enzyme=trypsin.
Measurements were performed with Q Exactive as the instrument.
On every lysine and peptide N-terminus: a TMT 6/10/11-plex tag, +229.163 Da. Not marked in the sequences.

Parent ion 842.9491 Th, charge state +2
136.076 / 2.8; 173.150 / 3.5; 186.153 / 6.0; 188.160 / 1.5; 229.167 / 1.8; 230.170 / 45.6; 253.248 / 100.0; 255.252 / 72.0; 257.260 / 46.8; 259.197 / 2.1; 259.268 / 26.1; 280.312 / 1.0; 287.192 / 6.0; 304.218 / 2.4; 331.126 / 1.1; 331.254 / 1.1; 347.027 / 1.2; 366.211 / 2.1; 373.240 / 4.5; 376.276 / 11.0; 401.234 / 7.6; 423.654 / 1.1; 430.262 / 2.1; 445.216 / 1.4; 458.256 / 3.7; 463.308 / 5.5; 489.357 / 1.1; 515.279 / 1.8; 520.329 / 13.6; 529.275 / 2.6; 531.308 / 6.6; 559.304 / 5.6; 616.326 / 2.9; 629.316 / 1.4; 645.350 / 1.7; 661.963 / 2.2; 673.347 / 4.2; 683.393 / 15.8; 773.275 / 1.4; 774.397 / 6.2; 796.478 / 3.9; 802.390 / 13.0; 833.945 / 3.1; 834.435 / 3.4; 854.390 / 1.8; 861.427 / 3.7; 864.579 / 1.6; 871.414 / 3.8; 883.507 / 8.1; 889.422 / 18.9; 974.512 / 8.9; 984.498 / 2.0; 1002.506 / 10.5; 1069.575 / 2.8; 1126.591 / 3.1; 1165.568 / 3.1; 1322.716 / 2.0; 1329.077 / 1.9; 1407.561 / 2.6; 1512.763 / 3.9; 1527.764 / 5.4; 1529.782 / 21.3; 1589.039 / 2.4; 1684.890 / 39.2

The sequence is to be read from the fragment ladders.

With a charge of 2+, the precursor at m/z 842.9491 amounts to 1683.884 Da as a neutral molecule.

y series, read from the C-terminus, starting from water plus a proton (19.018):
y1 376.276: +357.258 = K(+229.16)
y2 463.308: +87.032 = S
y3 520.329: +57.021 = G
y4 683.393: +163.064 = Y
y5 796.478: +113.085 = L/I
y6 883.507: +87.029 = S
y? 1069.575: +186.068 = a gap (could be W, or A + D, or E + G, in either order)
y? 1126.591: +57.016 = G
MH+ minus the last y ion: 558.30 = residues left unassigned

We read the b series from the N-terminus, starting from a proton (1.007):
b1 287.192: +286.185 = G with the terminal +229.16
b2 401.234: +114.042 = N
b3 458.256: +57.022 = G
b4 559.304: +101.048 = T
b5 616.326: +57.022 = G
b6 673.347: +57.021 = G
b7 802.390: +129.043 = E
b8 889.422: +87.032 = S
b9 1002.506: +113.084 = L/I
b10 1165.568: +163.062 = Y
From the final b ion to the whole peptide (MH+ minus water): 501.31 = residues left unassigned

The matching sequence is GNGTGGESIYGSK, which has a calculated mass of 1683.883 Da. Telling L from I takes more than these masses.

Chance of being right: 0.99
Assigned peaks: 136.08 [imm(Y)], 230.17 [whole tag], 259.20 [a1], 287.19 [b1], 331.13 [int(GGES)], 373.24 [a2], 376.28 [y1], 401.23 [b2], 430.26 [a3], 458.26 [b3], 463.31 [y2], 520.33 [y3], 531.31 [a4], 559.30 [b4], 616.33 [b5], 645.35 [a6], 673.35 [b6], 683.39 [y4], 774.40 [a7], 796.48 [y5], 802.39 [b7], 833.95 [prec-H2O 2+], 834.44 [prec-NH3 2+], 861.43 [a8], 871.41 [b8-H2O], 883.51 [y6], 889.42 [b8], 974.51 [a9], 984.50 [b9-H2O], 1002.51 [b9], 1069.58 [y8], 1126.59 [y9], 1165.57 [b10], 1684.89 [prec]